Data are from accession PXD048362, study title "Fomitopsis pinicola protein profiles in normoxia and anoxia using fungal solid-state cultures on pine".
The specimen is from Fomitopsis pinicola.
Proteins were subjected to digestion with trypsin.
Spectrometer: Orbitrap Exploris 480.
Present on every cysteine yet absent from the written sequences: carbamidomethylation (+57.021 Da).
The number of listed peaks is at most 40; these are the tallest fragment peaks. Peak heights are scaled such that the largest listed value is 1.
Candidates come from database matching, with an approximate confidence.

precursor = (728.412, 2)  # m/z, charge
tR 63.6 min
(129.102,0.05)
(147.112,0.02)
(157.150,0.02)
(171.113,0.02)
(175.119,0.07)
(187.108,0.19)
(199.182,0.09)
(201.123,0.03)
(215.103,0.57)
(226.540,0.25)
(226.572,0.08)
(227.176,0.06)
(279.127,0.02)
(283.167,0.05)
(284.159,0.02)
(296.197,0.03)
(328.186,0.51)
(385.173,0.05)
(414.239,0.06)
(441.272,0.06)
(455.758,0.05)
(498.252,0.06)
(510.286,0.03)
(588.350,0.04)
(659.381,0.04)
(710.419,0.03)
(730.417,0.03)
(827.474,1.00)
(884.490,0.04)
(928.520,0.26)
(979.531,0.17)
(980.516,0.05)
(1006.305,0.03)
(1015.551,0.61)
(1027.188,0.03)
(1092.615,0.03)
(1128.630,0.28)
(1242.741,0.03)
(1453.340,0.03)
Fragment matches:
y(1)+	175.119
y(5)+	588.350
y(6)+	659.381
y(7)+	730.417
y(8)+	827.474
y(8)++	414.239
y(9)+	928.520
y(10)+	1015.551
y(11)+	1128.630
b(2)+	215.103
b(3)+	328.186
b(4)+	441.272
y(9)-H2O++	455.758
b(5)-H2O+	510.286
a(2)+	187.108
int IL-CO	199.182
int LS	201.123
int IL	227.176
Proposed sequence: DVILSTPAASNVIR (prob. 99%)
Mods: none
Formula: C63H110N18O21
Calculated monoisotopic mass: 1454.8093 Da
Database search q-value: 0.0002
Measured neutral mass: 1454.809 Da
Order not fixed by the main ion series: D1-V2, S10-I13